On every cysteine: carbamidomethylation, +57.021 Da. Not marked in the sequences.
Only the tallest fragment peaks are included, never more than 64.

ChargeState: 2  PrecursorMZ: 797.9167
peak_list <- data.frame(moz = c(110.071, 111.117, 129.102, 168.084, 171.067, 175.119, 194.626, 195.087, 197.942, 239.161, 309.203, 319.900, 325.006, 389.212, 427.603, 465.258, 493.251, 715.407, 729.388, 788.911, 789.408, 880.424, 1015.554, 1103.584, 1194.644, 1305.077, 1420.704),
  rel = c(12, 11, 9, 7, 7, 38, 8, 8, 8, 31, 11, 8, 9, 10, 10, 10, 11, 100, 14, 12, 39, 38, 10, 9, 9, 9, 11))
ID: HGGGALSGKDPTKVDR, probability 0.90
PTMs: none
Calculated mass: 1593.8223 Da
Mass error: -2.2 ppm
Backbone bonds with an ion: 7 of 15
Measured neutral mass: 1593.819 Da
Stretches of unproven order: G3-L6, G8-D10, P11-K13, V14-D15
Fragment ions:
ion	m/z
y1	175.119
y3	389.212
y6	715.407
y9	1015.554
y15 2+	729.388
b2	195.087
b6	493.251
b10	880.424
b15	1420.704
a6	465.258
parent-H2O 2+	788.911
parent-NH3 2+	789.408
H immonium	110.071

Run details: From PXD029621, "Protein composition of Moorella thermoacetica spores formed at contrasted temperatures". Origin (species): Moorella thermoacetica ATCC 39073. Conditions of this sample: strain: ATCC 39073; material: spores; treatment: sporulation at 55 °C; medium: meat liver agar; extract: total spore protein extract. Proteins were subjected to digestion with trypsin. Peptides were fragmented with HCD and the spectra were recorded on Exactive Plus.